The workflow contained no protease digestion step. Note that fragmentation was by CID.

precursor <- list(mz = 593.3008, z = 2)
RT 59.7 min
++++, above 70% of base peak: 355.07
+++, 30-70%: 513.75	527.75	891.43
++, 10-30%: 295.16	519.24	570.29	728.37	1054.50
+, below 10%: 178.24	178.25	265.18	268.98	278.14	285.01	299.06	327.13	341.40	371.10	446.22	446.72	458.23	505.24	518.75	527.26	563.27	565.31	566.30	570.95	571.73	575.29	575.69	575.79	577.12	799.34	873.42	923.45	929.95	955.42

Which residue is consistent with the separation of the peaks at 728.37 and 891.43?
The separation is 163.06, consistent with tyrosine (Y) at residue mass 163.06.

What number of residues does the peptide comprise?
9 residues in total.

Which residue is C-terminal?
L/I = leucine or isoleucine.

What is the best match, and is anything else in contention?
1) VYTHNLYYL (0.99)

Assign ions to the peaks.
[(295.16, "y2"), (458.23, "y3"), (923.45, "y7"), (728.37, "b6"), (891.43, "b7"), (446.22, "b7²⁺"), (1054.50, "b8"), (527.75, "b8²⁺"), (873.42, "b7-H2O"), (518.75, "b8-H2O²⁺"), (519.24, "b8-NH3²⁺"), (327.13, "internal YY")]

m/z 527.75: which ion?
The ion b8²⁺ accounts for m/z 527.75: the first 8 residues (VYTHNLYY), charge 2+.

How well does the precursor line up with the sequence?
The calculated m/z comes out at 593.3006, for an error of +0.4 ppm.